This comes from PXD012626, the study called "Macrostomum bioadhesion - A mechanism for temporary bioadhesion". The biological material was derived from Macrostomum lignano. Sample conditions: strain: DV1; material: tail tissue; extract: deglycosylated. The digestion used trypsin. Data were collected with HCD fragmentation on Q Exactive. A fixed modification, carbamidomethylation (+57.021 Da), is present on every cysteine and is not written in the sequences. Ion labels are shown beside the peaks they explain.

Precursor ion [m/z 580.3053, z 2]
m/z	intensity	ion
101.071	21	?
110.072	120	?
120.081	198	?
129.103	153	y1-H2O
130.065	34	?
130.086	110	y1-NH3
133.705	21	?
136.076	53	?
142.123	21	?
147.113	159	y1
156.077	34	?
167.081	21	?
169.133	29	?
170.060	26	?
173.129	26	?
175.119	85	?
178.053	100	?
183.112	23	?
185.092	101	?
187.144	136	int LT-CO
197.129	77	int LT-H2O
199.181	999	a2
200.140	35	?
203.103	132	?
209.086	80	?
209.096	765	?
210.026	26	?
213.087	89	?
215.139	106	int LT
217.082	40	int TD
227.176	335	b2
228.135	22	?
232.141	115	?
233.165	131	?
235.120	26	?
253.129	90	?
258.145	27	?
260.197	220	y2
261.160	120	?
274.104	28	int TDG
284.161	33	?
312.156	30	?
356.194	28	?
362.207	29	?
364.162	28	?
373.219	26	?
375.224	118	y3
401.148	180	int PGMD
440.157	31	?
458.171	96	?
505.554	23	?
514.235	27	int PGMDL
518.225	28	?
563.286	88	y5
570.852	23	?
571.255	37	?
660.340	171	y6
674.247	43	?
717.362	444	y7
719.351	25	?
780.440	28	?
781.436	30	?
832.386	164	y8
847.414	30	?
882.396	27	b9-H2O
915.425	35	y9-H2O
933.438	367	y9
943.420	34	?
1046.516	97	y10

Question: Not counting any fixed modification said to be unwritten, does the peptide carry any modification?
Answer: No modification to report.

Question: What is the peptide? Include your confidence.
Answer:
1) LLTDGPGMDLK (99%)

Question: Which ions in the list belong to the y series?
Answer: y1, y2, y3, y5, y6, y7, y8, y9 and y10.